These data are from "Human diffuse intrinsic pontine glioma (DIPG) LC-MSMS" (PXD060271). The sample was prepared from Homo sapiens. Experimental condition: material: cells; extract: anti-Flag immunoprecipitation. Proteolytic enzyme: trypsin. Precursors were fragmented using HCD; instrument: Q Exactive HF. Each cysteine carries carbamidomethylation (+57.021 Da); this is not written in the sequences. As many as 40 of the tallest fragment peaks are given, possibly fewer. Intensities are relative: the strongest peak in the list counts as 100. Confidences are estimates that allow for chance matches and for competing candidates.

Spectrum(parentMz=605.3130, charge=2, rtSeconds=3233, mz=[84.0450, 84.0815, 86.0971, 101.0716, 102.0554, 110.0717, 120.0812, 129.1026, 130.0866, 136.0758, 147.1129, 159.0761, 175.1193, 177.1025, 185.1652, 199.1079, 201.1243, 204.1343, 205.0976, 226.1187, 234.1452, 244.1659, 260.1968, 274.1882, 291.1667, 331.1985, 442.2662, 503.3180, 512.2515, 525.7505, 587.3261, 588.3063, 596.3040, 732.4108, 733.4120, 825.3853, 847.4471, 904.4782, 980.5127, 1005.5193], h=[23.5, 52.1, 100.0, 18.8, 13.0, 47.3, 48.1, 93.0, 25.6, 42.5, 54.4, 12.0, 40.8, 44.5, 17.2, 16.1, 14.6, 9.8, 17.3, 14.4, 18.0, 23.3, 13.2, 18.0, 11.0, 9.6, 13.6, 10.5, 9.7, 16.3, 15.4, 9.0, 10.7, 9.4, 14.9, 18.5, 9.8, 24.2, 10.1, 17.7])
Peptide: GFTGNTEGSVLK - confident, 99%
Modifications: none
Chemical formula: C52H84N14O19
Calculated monoisotopic mass: 1208.6037 Da
Error: +6.4 ppm
Intensity explained: 58%
Backbone bonds with an ion: 7 of 11
From protein: Very large A-kinase anchor protein (CRYBG3, Q68DQ2)
Organism: Homo sapiens
Neutral mass: 1208.611 Da
Peak labels:
m/z 84.0450: imm(E-H2O)
m/z 84.0815: imm(K-NH3)
m/z 86.0971: imm(L/I)
m/z 102.0554: imm(E)
m/z 120.0812: imm(F)
m/z 129.1026: y(1)-H2O
m/z 130.0866: y(1)-NH3
m/z 147.1129: y(1)
m/z 177.1025: a(2)
m/z 205.0976: b(2)
m/z 260.1968: y(2)
m/z 503.3180: y(5)
m/z 596.3040: precursor-H2O^2+
m/z 733.4120: y(7)
m/z 847.4471: y(8)
m/z 904.4782: y(9)
m/z 1005.5193: y(10)